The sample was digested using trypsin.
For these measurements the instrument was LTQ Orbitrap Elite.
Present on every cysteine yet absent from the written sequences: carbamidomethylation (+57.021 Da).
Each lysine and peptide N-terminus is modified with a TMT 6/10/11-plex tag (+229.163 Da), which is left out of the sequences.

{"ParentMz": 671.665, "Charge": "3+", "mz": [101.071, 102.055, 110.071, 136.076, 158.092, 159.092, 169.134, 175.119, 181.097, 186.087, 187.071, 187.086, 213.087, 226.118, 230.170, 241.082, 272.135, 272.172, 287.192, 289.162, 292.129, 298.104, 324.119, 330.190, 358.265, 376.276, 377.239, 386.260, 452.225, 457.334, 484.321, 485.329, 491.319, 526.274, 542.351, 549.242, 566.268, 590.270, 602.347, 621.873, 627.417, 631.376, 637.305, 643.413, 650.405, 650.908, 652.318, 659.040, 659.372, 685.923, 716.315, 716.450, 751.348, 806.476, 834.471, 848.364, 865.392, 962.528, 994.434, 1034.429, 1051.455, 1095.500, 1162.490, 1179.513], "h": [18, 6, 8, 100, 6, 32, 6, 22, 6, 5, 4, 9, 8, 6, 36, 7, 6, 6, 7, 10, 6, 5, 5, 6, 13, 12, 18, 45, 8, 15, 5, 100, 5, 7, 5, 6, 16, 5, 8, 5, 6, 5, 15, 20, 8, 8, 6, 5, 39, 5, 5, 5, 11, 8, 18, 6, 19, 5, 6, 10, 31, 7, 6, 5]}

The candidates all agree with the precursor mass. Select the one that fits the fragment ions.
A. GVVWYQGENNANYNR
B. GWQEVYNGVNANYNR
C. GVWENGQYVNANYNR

A: GVVWYQGENNANYNR. b and y ions matched to peaks: 15 for A, 7 for B and 8 for C.

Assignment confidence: confident
Peak identities: 101.071 (Q immonium); 102.055 (E immonium); 136.076 (Y immonium); 158.092 (y1-NH3); 159.092 (W immonium); 175.119 (y1); 186.087 (int(QG)); 187.071 (int(GE)); 230.170 (intact tag); 272.135 (y2-NH3); 287.192 (b1); 289.162 (y2); 292.129 (int(YQ)); 358.265 (a2); 386.260 (b2); 452.225 (y3); 457.334 (a3); 485.329 (b3); 549.242 (y4-NH3); 566.268 (y4); 637.305 (y5); 751.348 (y6); 806.476 (a5); 834.471 (b5); 848.364 (y7-NH3); 865.392 (y7); 962.528 (b6); 994.434 (y8); 1034.429 (y9-NH3); 1051.455 (y9); 1162.490 (y10-NH3); 1179.513 (y10)